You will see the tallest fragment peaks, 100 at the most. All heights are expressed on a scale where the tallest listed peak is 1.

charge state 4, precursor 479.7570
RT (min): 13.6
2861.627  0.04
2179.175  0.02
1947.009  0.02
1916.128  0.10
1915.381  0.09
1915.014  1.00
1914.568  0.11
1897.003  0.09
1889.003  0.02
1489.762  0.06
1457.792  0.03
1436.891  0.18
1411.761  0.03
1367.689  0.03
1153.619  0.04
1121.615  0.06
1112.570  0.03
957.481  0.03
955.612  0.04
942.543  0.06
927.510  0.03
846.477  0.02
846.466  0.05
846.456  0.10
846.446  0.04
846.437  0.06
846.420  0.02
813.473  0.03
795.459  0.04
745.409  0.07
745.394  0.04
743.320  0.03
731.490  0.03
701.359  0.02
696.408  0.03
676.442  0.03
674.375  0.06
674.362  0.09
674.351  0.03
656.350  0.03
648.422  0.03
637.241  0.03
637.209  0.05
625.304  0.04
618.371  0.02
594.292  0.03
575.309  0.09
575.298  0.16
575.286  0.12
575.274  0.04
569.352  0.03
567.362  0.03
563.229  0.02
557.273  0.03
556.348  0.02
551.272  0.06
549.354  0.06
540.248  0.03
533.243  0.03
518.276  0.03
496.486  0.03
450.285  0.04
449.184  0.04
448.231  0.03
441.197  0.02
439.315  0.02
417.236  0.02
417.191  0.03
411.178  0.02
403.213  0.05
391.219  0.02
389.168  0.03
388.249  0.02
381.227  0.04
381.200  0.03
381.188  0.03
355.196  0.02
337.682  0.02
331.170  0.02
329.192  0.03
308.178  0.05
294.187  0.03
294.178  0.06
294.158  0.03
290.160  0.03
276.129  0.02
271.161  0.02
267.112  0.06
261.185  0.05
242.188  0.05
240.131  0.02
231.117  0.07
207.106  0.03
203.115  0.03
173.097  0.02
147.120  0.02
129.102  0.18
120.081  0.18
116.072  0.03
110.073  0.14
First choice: IKHAVVM[+15.9949]FQTAVGHSFK (prob. 0.99)
Calculated mass: 1915.0138 Da
Mass error: -7.8 ppm
Bonds covered: 13 of 16
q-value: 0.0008
Protein's organism: Homo sapiens
Precursor neutral mass: 1914.999 Da
Peak identities: {"H immonium": 110.073, "F immonium": 120.081, "y1-H2O+": 129.102, "b2+": 242.188, "internal VGH": 294.158, "y2+": 294.178, "internal HAV": 308.178, "y6++": 337.682, "internal VGHS": 381.188, "y3+": 381.227, "b10+++": 391.219, "b4+": 450.285, "y4+": 518.276, "b5+": 549.354, "y5-H2O+": 557.273, "y5+": 575.298, "b6+": 648.422, "y6-H2O+": 656.350, "y6+": 674.362, "y7+": 745.394, "b7+": 795.459, "y8+": 846.446, "b8+": 942.543, "y9-NH3+": 957.481, "y10+": 1121.615, "b10-H2O+": 1153.619, "y12+": 1367.689}

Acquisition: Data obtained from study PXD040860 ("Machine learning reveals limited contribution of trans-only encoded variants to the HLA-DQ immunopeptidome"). Source species: Homo sapiens. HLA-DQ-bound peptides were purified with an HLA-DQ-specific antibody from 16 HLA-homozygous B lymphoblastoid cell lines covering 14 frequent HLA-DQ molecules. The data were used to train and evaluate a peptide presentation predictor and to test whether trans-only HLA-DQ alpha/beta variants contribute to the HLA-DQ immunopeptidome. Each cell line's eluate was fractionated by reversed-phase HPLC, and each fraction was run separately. Experimental condition: run type: fraction series; strain: IHW09100; material: HLA-homozygous B lymphoblastoid cells; medium: RPMI with 15% fetal bovine serum and sodium pyruvate; extract: HLA-DQ-bound peptides (SPVL3 antibody affinity eluate); fraction: RP-HPLC fraction 21. These are peptides measured without any protease digest. Mass spectrometer: TripleTOF 5600.